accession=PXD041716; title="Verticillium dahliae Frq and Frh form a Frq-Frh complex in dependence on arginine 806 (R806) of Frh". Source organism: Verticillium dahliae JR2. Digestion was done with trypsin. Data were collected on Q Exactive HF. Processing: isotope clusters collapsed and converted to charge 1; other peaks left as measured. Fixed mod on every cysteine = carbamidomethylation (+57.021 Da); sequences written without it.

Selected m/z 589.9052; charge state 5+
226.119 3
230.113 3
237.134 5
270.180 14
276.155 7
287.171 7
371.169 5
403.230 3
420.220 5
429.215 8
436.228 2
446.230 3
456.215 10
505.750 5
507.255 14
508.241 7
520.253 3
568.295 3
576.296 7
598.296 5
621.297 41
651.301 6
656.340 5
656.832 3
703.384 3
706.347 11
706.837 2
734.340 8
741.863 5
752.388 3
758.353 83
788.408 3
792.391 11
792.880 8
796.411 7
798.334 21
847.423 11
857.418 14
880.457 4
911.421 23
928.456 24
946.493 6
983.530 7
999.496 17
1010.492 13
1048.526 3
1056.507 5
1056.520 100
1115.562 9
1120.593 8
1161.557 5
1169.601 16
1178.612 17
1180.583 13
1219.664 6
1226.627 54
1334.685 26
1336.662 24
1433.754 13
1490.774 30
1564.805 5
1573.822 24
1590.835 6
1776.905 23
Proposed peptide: TGKPQCVIVHVDVGTQGLGAAVHNSSTGR
Probability: 99%
Molecular formula: C123H205N41O41S
Monoisotopic mass: 2944.4937 Da
Precursor mass error: -1.4 ppm
Matched intensity: 71%
Bonds covered: 18 of 28
From protein: Uncharacterized protein (BJF96_g3216, A0A2J8F4F9)
Neutral mass: 2944.490 Da
Order not fixed by the main ion series: T1-K3, P4-V9, S26-R29
Explained peaks: 1056.520 (y11), 758.353 (y7), 1226.627 (y13), 621.297 (y6), 1490.774 (b14), 1334.685 (b12), 1573.822 (b15-H2O), 1336.662 (y14-H2O), 928.456 (y9), 1776.905 (b17), 911.421 (y9-NH3), 999.496 (y10), 1169.601 (y12), 507.255 (y5), 857.418 (y8), 1433.754 (b13), 456.215 (y9-NH3++), 429.215 (y8++), 1120.593 (b10), 796.411 (b15++), 287.171 (b3), 983.530 (b9), 1219.664 (b11), 237.134 (internal VH), 371.169 (y7-NH3++), 420.220 (y4), 230.113 (internal TQ), 226.119 (internal PQ), 520.253 (y11-NH3++)